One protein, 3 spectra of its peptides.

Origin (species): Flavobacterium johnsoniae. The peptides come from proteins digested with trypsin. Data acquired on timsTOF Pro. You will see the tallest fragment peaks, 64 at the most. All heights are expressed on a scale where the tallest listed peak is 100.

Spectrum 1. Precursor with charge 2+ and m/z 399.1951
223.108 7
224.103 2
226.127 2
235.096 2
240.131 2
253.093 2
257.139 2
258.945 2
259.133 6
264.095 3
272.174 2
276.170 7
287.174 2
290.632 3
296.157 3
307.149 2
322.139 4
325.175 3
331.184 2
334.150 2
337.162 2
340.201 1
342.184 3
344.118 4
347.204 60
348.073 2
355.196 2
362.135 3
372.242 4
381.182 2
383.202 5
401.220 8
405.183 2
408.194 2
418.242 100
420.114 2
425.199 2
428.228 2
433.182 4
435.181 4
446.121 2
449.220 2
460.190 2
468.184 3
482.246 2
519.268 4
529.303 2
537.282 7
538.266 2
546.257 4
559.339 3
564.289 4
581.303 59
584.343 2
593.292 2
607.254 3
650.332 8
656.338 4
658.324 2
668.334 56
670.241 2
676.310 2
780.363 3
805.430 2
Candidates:
1. ESYAATR | 0.99
Ion assignments: 418.242: y4, 347.204: y3, 581.303: y5, 668.334: y6, 401.220: y4-NH3, 650.332: y6-H2O, 276.170: y2, 322.139: internal SYA, 362.135: b3-H2O

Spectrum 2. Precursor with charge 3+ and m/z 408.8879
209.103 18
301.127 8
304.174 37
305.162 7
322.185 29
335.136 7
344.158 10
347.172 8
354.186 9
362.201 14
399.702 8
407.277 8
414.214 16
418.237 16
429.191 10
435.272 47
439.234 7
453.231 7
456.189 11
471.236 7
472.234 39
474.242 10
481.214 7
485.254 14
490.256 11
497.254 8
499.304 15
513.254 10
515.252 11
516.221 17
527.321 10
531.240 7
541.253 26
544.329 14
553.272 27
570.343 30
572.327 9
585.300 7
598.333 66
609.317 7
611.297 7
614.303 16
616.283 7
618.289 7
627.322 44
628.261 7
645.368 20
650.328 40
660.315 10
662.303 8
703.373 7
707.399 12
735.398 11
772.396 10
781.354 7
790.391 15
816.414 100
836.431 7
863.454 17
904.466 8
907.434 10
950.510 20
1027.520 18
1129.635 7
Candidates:
1. HAILYHQSQK | 0.99
Ion assignments: 598.333: b5, 435.272: b4, 627.322: y5, 304.174: b3-H2O, 570.343: a5, 322.185: b3, 209.103: b2, 516.221: internal YHQS, 863.454: b7, 414.214: internal LYH, 790.391: y6, 362.201: y3, 707.399: a6, 735.398: b6, 490.256: y4, 344.158: internal QSQ, 429.191: internal YHQ, 407.277: a4, 481.214: internal HQSQ, 609.317: y5-H2O, 305.162: y5-H2O²⁺

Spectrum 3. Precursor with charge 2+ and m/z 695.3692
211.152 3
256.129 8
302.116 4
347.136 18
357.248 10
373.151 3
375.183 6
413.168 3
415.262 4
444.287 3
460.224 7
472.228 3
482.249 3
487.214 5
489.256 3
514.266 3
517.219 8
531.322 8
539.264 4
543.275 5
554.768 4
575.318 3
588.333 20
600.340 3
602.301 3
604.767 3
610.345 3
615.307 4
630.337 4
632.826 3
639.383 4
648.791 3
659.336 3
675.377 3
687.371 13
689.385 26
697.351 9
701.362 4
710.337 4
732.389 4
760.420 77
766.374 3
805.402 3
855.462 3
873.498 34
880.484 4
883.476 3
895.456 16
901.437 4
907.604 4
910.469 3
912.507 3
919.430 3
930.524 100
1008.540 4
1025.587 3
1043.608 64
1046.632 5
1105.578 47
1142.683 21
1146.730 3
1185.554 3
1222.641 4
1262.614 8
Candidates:
1. SC[Carbamidomethyl]VLGLATGSSPIK | 0.99
Ion assignments: 930.524: y10, 760.420: y8, 1043.608: y11, 873.498: y9, 689.385: y7, 1142.683: y12, 588.333: y6, 347.136: b3, 357.248: y3, 531.322: y5, 460.224: b4, 701.362: b7, 630.337: b6, 912.507: y10-H2O, 1025.587: y11-H2O, 444.287: y4

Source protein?
Glucosamine-6-phosphate deaminase (nagB, A0A1M5IBR7).

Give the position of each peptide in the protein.
SCVLGLATGSSPIK (83-96), ESYAATR (492-498), HAILYHQSQK (614-623).

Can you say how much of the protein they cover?
The protein has 670 residues and they cover 31 of them (5%).